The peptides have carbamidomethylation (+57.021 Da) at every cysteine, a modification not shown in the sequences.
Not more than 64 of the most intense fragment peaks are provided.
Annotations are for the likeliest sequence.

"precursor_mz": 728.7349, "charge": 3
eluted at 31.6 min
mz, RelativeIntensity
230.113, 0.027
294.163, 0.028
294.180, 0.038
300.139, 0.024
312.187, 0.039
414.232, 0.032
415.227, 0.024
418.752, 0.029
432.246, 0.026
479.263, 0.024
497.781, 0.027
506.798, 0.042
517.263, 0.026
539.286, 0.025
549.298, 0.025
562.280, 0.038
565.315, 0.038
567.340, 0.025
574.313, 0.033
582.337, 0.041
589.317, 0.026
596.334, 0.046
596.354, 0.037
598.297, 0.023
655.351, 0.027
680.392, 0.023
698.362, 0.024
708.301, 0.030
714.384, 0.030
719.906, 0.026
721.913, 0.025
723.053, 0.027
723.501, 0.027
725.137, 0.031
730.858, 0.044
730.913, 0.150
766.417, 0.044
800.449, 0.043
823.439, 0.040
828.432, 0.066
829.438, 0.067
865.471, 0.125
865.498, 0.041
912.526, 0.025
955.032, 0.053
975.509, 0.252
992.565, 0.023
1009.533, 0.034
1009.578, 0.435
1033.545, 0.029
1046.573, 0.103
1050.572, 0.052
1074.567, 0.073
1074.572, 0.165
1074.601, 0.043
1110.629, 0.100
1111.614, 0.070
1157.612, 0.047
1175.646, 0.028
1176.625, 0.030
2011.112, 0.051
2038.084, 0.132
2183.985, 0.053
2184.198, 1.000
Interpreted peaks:
mz,ion
719.906,y13-17^2
723.053,prec-17^3
828.432,b8
829.438,b8 iso1
912.526,y8
955.032,b18^2
975.509,b9
1009.578,y9
1046.573,a10
1074.572,b10
1110.629,y10
1157.612,b11-18
2038.084,b19
2184.198,prec
Sequences that fit:
1) GPSYRPAVFVTPAQRPIAEK (90%)
Elemental formula: C100H158N28O27
Monoisotopic mass: 2183.1851 Da
Precursor mass error: -1.0 ppm
Bonds covered: 7 of 19
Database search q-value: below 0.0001
Taxon: Caulobacter vibrioides
Neutral mass: 2183.183 Da
Order not shown by the fragments: G1-V8, A13-A18

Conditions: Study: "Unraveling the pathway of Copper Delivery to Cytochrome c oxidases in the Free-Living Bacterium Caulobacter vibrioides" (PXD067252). The biological material was derived from Caulobacter vibrioides NA1000. Conditions of this sample: strain: NA1000; material: whole cells. Digested with trypsin. Data were collected on timsTOF Pro.